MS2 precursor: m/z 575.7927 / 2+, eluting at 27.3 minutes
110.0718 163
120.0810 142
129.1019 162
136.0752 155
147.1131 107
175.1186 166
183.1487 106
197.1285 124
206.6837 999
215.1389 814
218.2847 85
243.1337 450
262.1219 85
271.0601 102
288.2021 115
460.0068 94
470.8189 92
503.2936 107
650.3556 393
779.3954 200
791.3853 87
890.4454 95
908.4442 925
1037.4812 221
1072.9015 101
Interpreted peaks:
- y1, 175.1186
- y2, 288.2021
- y4, 503.2936
- y5, 650.3556
- y6, 779.3954
- y7, 908.4442
- y8, 1037.4812
- b2, 243.1337
- y7-H2O, 890.4454
- a2, 215.1389
- Imm-F, 120.0810
Proposed peptide: IEEEFNTLR [very strong]
Molecular formula: C50H79N13O18
Theoretical neutral mass: 1149.5666 Da
Precursor mass error: +3.7 ppm
Matched intensity: 60%
Backbone bonds with an ion: 7 of 8
From protein: Indolepyruvate oxidoreductase subunit IorA (PF0845, Q8U2I9)
Protein's organism: Pyrococcus furiosus
Order taken from the database: N6-T7

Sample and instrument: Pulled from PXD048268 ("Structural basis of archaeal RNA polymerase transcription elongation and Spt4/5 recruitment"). The sample under study is from Pyrococcus furiosus. The sample: material: His-tag affinity eluate from cell lysate; genotype: His-tagged rpoD (RNA polymerase subunit D); treatment: pulldown bait: His-tagged RNA polymerase; time: 12 hours growth; medium: half-strength SME with yeast extract, peptone, pyruvate; setting: 95 °C, anaerobic. The enzyme used for digestion was trypsin. Instrument = Q Exactive HF.